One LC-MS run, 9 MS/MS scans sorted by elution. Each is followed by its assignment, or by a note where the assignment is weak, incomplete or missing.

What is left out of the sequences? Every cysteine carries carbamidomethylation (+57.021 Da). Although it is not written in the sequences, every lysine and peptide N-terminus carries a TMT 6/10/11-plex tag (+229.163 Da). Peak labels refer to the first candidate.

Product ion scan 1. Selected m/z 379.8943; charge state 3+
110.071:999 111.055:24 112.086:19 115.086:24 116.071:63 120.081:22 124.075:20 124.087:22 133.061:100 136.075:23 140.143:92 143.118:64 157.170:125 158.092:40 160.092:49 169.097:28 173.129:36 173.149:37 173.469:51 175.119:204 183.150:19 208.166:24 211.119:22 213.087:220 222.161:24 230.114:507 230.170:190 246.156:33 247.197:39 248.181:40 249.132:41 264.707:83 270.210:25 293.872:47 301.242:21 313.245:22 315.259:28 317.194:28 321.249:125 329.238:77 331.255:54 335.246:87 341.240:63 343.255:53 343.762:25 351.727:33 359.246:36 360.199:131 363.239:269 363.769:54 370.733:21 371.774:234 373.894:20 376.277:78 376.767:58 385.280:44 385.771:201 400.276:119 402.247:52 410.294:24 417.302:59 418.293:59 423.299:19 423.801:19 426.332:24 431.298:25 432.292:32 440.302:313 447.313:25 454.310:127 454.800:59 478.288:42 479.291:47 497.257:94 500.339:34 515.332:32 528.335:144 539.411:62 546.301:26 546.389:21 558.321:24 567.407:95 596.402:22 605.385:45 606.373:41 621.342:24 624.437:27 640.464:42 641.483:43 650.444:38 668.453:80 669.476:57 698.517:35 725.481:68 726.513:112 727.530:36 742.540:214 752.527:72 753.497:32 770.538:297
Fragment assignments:
Imm-H 110.071
Imm-R-NH3 112.086
y1-NH3 158.092
y1 175.119
intact tag 230.170
y4²⁺ 249.132
a1 301.242
b1 329.238
y3 360.199
parent-H2O³⁺ 373.894
b2 400.276
y4 497.257
a3 500.339
b3 528.335
Candidate: VAQLHGQR
Assignment confidence: moderate
Alternative assignments: none found

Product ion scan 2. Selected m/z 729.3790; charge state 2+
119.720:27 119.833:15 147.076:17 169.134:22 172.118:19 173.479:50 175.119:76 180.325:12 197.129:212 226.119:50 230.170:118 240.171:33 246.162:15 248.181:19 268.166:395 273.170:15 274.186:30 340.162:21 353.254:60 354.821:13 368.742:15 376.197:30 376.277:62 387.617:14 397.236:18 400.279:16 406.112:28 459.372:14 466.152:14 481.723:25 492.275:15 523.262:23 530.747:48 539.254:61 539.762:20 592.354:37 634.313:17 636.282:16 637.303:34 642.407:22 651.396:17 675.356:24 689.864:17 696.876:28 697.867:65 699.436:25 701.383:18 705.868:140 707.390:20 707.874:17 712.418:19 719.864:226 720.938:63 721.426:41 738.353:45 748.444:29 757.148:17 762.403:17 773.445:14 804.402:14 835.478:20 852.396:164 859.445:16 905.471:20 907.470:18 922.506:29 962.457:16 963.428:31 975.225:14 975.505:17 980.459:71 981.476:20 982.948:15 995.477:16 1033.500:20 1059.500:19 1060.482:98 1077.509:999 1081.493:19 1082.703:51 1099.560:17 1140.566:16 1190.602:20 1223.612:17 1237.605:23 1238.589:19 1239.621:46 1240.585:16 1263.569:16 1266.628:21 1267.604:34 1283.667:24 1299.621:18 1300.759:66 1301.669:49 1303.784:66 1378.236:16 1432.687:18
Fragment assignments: no ion series assigned
Candidate: none found

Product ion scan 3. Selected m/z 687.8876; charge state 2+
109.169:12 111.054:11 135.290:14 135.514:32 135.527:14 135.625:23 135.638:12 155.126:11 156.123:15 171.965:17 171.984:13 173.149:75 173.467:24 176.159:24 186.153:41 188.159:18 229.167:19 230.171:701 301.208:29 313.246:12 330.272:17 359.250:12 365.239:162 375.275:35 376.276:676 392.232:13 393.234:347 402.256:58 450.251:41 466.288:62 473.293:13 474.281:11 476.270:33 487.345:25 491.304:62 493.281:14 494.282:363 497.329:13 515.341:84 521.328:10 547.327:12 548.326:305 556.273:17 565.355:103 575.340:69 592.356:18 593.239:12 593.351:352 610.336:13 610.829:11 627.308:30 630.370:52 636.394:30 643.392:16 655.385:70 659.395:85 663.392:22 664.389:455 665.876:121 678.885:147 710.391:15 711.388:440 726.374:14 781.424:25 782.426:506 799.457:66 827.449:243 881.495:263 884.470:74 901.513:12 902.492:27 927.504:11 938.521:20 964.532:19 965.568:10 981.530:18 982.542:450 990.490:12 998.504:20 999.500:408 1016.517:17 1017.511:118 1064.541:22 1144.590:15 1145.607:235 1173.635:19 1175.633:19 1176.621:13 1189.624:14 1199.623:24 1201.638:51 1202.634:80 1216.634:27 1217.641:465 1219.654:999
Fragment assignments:
intact tag 230.171
y1-NH3 359.250
a1 365.239
y1 376.276
b1 393.234
a2 466.288
y2-H2O 473.293
y2-NH3 474.281
b2-H2O 476.270
y2 491.304
b2 494.282
y3 548.326
a3 565.355
b3-H2O 575.340
b3 593.351
a4 636.394
b4 664.389
parent-H2O²⁺ 678.885
y4 711.388
y5 782.426
a5 799.457
b5 827.449
y6 881.495
b6 884.470
y7-H2O 964.532
y7 982.542
b7 999.500
Candidate: YTVAYGDK
Assignment confidence: very high
Alternative assignments: none found
Formula: C58[13C]8H101N11[15N]2O18 | Bond coverage: 7 of 7 | Source protein: Pherophorin domain-containing protein (CHLRE_24g755997v5, A0A2K3CN56) | Residues: 502-509

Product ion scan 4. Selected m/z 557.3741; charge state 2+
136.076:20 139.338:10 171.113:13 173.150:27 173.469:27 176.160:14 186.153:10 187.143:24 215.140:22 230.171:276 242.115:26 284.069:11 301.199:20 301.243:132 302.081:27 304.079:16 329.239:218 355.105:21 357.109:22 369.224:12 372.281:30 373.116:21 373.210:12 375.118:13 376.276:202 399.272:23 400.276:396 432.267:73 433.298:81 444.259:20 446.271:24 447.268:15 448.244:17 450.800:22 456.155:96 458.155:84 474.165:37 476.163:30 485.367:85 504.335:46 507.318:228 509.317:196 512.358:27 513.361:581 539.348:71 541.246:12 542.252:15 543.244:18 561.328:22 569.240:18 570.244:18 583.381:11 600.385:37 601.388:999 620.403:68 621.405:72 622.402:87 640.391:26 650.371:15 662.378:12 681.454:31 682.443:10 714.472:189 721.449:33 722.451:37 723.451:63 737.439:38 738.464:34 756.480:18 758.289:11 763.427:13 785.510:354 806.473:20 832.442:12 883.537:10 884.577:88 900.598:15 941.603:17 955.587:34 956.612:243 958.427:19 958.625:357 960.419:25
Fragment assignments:
intact tag 230.171
y4²⁺ 301.199
a1 301.243
b1 329.239
a2 372.281
y1 376.276
b2 400.276
y2 433.298
a3 485.367
y3 504.335
b3 513.361
y4-H2O 583.381
y4 601.388
b5 681.454
y5 714.472
y6 785.510
Candidate: VALPAGK
Assignment confidence: high
Alternative assignments: none found
Formula: C46[13C]8H94N10[15N]2O12 | Bond coverage: 6 of 6

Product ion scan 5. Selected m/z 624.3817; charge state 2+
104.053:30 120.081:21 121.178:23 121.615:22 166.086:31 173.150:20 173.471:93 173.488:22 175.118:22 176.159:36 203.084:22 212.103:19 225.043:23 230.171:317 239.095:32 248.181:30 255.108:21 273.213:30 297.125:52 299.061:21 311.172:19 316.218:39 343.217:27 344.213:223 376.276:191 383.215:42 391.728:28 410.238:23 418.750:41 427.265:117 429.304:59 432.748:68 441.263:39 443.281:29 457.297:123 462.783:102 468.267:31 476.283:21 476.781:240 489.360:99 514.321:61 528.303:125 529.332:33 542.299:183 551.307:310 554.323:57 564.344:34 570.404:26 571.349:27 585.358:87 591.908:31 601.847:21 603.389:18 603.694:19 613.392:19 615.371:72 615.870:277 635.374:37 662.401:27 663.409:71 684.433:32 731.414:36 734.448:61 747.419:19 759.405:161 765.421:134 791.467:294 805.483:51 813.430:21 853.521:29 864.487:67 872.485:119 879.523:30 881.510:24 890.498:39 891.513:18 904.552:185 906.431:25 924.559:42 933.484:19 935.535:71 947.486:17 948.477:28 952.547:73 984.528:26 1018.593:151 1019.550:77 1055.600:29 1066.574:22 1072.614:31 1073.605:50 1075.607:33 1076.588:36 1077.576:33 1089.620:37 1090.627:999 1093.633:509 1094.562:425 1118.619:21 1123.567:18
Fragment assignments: no ion series assigned
Candidate: unassigned

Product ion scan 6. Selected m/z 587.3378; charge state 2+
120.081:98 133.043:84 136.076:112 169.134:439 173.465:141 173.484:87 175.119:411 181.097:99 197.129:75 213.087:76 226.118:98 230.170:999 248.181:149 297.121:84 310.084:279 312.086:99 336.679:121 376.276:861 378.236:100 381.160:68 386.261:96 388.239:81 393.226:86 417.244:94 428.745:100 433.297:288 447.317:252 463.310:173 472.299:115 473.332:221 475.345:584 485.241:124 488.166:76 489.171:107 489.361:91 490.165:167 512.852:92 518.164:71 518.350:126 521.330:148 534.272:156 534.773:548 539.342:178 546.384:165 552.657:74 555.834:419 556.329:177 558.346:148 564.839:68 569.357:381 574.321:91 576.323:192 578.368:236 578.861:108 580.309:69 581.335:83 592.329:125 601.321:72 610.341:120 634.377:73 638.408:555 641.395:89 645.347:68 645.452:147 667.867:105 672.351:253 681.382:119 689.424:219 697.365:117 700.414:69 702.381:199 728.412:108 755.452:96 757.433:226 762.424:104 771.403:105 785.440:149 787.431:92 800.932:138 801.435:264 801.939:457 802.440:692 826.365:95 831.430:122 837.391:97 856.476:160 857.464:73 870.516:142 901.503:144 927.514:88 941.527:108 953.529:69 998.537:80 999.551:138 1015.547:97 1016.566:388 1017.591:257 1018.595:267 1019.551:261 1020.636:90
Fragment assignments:
y1 175.119
intact tag 230.170
y3 417.244
b2 472.299
y6 702.381
b5 757.433
y7 831.430
b6 870.516
b7 999.551
Candidate: LEVGELER
Assignment confidence: low
Alternative assignments: none found

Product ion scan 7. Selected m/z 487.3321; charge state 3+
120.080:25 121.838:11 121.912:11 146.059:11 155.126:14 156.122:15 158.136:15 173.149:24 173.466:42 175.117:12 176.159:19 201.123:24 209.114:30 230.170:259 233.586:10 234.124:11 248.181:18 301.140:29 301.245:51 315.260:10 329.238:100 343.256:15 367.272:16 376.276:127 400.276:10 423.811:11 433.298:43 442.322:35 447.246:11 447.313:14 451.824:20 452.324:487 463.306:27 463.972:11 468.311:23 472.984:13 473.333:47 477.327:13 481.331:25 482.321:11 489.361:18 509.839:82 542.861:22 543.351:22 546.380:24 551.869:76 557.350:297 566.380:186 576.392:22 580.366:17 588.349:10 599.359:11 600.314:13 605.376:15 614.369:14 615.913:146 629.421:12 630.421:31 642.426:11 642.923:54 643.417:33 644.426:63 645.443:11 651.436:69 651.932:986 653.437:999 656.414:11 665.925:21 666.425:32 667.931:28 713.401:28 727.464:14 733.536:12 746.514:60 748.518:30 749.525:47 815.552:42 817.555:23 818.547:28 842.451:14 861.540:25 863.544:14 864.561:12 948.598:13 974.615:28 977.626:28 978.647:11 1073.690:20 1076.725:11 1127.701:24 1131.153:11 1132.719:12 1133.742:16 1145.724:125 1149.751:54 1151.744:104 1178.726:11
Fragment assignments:
intact tag 230.170
a1 301.245
b1 329.238
y1 376.276
y2 447.313
y4²⁺ 452.324
parent-H2O³⁺ 481.331
b6²⁺ 542.861
b3 557.350
y6²⁺ 566.380
b4 656.414
Candidate: VVEVKAK
Assignment confidence: low
Alternative assignments: none found

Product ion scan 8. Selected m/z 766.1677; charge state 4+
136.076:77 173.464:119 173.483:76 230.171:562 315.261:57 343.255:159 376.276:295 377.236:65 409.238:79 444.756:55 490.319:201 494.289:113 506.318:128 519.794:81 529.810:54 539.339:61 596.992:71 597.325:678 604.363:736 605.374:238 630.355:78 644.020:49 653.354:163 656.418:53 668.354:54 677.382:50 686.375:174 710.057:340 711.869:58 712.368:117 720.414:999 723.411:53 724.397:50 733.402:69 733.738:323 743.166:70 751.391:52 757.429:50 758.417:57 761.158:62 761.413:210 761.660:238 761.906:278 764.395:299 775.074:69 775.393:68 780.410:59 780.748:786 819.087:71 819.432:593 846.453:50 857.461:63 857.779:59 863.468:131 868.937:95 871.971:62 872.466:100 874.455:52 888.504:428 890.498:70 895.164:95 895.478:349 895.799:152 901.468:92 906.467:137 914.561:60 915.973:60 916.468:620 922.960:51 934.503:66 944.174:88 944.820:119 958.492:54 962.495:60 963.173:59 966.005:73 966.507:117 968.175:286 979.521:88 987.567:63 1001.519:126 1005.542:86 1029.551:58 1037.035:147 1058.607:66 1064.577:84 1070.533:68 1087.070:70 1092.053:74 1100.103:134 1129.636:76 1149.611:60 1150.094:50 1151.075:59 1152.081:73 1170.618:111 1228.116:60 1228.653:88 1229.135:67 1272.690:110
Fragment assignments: no ion series assigned
Candidate: no peptide assigned

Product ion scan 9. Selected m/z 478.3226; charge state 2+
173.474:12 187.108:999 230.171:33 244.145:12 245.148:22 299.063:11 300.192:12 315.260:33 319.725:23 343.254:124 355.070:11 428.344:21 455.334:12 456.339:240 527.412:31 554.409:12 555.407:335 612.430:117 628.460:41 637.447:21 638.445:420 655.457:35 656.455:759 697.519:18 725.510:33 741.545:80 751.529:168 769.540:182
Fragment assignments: no ion series assigned
Candidate: no confident match

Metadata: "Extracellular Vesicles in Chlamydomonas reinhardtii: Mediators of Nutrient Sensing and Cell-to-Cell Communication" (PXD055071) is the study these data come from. The specimen is from Chlamydomonas reinhardtii. Conditions of this sample: material: extracellular vesicles from culture medium. Cleaved with trypsin. Fragmentation by HCD; spectra measured on Orbitrap Fusion.